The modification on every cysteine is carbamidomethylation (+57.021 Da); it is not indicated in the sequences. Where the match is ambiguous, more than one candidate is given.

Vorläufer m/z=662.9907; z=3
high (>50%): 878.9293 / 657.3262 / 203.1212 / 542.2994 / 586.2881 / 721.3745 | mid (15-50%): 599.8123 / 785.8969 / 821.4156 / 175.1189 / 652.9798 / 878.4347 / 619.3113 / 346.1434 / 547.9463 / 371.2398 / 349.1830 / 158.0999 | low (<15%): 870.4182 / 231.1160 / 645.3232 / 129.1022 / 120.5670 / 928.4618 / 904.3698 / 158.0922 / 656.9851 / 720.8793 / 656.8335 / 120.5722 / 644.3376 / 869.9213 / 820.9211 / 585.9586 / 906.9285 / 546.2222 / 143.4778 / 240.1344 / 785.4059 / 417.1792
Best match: MVDAEKN[Deamidated]DANIREEPVR (0.99)
Modified residues: deamidation on N7 | Calculated monoisotopic mass: 1985.9477 Da | Mass error: +1.3 ppm | Bonds covered: 10 of 16 | Source protein: Condensin complex subunit 1 (dpy-28, Q9U2M1) | Taxon: Caenorhabditis elegans | Order taken from the database: A9-E14, P15-V16
Matched peaks: 158.0922 y1-NH3 | 175.1189 y1 | 203.1212 a2 | 231.1160 b2 | 346.1434 b3 | 371.2398 y3 | 417.1792 b4 | 542.2994 y9(2+) | 546.2222 b5 | 547.9463 y14(3+) | 586.2881 y15(3+) | 599.8123 y10(2+) | 619.3113 y16(3+) | 656.9851 p-H2O(3+) | 657.3262 y11(2+) | 721.3745 y12(2+) | 785.8969 y13(2+) | 821.4156 y14(2+) | 869.9213 y15-H2O(2+) | 870.4182 y15-NH3(2+) | 878.9293 y15(2+) | 904.3698 b8 | 906.9285 b16(2+) | 928.4618 y16(2+)

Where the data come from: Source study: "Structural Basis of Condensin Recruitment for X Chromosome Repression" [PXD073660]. The sample analysed here came from Caenorhabditis elegans. Proteolysis was carried out with trypsin. These spectra were measured on Orbitrap Ascend.